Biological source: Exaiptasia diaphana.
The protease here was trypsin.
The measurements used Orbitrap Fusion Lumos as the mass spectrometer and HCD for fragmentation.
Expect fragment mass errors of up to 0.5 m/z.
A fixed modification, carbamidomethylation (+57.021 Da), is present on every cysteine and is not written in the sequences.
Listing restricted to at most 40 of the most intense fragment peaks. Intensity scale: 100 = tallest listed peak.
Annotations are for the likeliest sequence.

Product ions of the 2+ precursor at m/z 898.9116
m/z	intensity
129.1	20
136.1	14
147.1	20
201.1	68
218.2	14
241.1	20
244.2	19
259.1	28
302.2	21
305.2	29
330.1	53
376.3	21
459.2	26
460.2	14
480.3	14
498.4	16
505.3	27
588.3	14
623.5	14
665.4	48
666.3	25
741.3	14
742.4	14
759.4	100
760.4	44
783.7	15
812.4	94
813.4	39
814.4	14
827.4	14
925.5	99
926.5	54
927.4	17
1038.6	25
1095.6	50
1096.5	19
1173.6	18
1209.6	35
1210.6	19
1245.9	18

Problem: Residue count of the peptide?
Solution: 16 residues in total.

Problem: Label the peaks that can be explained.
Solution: y1 = 147.1; y2 = 218.2; y3 = 305.2; y4 = 376.3; y5 = 505.3; y6 = 665.4; y7 = 812.4; y8 = 925.5; y9 = 1038.6; y10 = 1095.6; y11 = 1209.6; b2 = 259.1; b3 = 330.1; b4 = 459.2; b5 = 588.3; b7 = 759.4; y1-18 = 129.1; b2-18 = 241.1; b7-18 = 741.3; a3 = 302.2; y6 M+1 = 666.3; b7 M+1 = 760.4; y7 M+1 = 813.4; y8 M+1 = 926.5; y10 M+1 = 1096.5; y11 M+1 = 1210.6

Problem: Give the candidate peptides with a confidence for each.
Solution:
1. (pyro)-QFAEENGLLFCEASAK	99%

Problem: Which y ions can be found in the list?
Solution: y1, y2, y3, y4, y5, y6, y7, y8, y9, y10 and y11.